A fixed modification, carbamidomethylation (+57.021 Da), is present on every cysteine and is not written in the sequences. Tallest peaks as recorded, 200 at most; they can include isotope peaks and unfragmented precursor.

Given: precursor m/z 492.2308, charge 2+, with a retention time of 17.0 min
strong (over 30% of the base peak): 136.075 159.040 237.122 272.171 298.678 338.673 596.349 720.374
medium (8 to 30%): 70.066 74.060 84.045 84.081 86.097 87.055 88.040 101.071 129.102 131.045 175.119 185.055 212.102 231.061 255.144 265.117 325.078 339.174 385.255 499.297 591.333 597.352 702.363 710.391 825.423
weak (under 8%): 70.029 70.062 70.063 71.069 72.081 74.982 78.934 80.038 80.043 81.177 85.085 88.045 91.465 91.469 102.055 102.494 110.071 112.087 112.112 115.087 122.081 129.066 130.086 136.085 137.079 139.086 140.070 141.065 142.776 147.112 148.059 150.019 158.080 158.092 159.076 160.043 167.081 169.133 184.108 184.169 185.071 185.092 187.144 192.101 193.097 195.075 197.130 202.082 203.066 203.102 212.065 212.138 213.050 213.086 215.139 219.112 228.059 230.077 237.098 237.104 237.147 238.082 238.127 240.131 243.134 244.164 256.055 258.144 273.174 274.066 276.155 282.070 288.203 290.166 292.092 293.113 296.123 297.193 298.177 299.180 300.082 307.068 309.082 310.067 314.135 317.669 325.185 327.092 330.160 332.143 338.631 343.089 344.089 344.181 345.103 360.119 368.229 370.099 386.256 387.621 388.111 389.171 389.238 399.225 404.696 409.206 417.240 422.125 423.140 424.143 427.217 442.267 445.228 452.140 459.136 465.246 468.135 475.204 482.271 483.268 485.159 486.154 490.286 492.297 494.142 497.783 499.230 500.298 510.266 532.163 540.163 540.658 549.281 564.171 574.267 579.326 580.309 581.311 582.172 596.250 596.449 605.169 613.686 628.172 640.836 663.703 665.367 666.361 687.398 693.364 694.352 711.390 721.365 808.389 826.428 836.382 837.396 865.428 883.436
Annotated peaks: y5 at 596.35 | y2 at 272.17 | b1 at 159.04 | y5++ at 298.68 | immonium D at 88.04 | immonium P at 70.07 | a1 at 131.05 | y5 isotope at 597.35 | y4 at 499.30 | immonium L/I at 86.10 | y3 at 385.26 | y1 at 175.12 | y6 at 710.39 | immonium N at 87.06 | y2-NH3 at 255.14 | y7 at 825.42 | b2 at 274.07 | y4-NH3 at 482.27 | PNL internal at 325.19 | y5++ isotope at 299.18 | y5-NH3 at 579.33 | y2 isotope at 273.17 | y5-NH3++ at 290.17 | y6 isotope at 711.39 | y4 isotope at 500.30 | y3 isotope at 386.26 | b2-H2O at 256.06 | y7 isotope at 826.43 | b1 isotope at 160.04 | y3-NH3 at 368.23 | y6-NH3 at 693.36 | b4 at 485.16 | b4-NH3 at 468.14 | b5-NH3 at 582.17 | y7-NH3 at 808.39 | y1-NH3 at 158.09 | b3 at 388.11 | immonium R-NH3 at 112.09 | y7-NH3++ at 404.70 | immonium P isotope at 71.07 | b3-H2O at 370.10
Peptide matches:
- [+43.0058]-DDNPNLPR - probable, 90%
Matched intensity: 44% | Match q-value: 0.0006

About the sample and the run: In terms of species, the sample is from Homo sapiens. Recorded for this sample: material: urine; time: within 72 hours of birth; extract: MStern Blotting tryptic digest. Protease used: trypsin. Instrument = Q Exactive; fragmentation = HCD.